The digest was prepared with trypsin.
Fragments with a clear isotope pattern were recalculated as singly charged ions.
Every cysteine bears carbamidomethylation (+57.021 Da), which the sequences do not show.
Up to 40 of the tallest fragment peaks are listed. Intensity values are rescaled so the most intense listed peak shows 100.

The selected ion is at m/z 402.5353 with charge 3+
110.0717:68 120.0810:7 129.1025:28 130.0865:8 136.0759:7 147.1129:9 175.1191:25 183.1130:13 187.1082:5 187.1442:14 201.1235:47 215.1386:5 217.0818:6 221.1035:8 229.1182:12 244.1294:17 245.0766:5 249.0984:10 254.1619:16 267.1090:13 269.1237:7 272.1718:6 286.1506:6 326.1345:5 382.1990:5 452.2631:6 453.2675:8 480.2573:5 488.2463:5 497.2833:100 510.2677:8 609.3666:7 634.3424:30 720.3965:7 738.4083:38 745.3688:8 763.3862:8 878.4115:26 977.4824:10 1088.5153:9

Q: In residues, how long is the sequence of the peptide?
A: Peptide length = 10 residues.

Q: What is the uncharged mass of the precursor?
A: The m/z less the proton mass (1.00728), all multiplied by 3, is 1204.584 Da.

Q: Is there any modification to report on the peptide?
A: No, nothing to report.

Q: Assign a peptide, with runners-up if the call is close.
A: VEVDEHPRPQ (prob. 99%)

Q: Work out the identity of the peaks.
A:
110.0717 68 H immonium
120.0810 7 none
129.1025 28 none
130.0865 8 none
136.0759 7 none
147.1129 9 none
175.1191 25 none
183.1130 13 none
187.1082 5 none
187.1442 14 none
201.1235 47 a2
215.1386 5 none
217.0818 6 internal DE-CO
221.1035 8 none
229.1182 12 b2
244.1294 17 y2
245.0766 5 internal DE
249.0984 10 internal EH-H2O
254.1619 16 internal PR
267.1090 13 internal EH
269.1237 7 none
272.1718 6 none
286.1506 6 none
326.1345 5 none
382.1990 5 y6(2+)
452.2631 6 none
453.2675 8 none
480.2573 5 y4-NH3
488.2463 5 none
497.2833 100 y4
510.2677 8 none
609.3666 7 none
634.3424 30 y5
720.3965 7 none
738.4083 38 none
745.3688 8 y6-H2O
763.3862 8 y6
878.4115 26 y7
977.4824 10 y8
1088.5153 9 y9-H2O

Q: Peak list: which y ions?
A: y2, y4, y5, y6, y7 and y8.

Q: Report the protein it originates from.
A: 3-ketoacyl-CoA thiolase, mitochondrial-like (LOC118265763, A0A9R0CZF8, Spodoptera frugiperda), residues 219 to 228 (not unique: other genes encoding it, 1).